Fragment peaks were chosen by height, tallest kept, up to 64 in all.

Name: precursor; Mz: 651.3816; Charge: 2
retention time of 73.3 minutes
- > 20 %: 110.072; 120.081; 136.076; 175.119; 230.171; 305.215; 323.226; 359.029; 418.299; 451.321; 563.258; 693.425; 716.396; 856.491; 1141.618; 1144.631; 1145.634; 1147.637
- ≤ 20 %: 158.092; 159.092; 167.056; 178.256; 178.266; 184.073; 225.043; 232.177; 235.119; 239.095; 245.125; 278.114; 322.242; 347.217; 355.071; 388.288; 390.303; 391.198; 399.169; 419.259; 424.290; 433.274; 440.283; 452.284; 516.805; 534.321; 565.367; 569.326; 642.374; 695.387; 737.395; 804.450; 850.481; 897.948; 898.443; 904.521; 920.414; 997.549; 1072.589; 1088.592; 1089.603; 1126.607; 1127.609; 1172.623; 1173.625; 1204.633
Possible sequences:
1. [TMTpro]-FIQYLASR (very strong)
Modified residues: a TMTpro tag on the N-terminus; Calculated mass: 1300.7464 Da; Precursor error: +1.7 ppm; Explained intensity: 23%; Cleavages seen: 5 of 7; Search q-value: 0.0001; Stretches of unproven order: L5-S7
Peaks accounted for:
- 175.119: y1
- 737.395: y6
- 850.481: y7
- 452.284: b1
- 565.367: b2
- 693.425: b3
- 856.491: b4
- 158.092: y1-NH3
- 245.125: y2-NH3
- 424.290: a1
- 642.374: precursor-H2O²⁺
- 120.081: imm. F
- 136.076: imm. Y
- 305.215: whole tag

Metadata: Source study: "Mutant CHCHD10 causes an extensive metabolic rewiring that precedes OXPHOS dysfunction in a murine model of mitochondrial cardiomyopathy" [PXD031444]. The sample comes from Mus musculus. Peptides were produced with trypsin as the protease. Mass spectrometer Orbitrap Fusion Lumos, fragmentation HCD.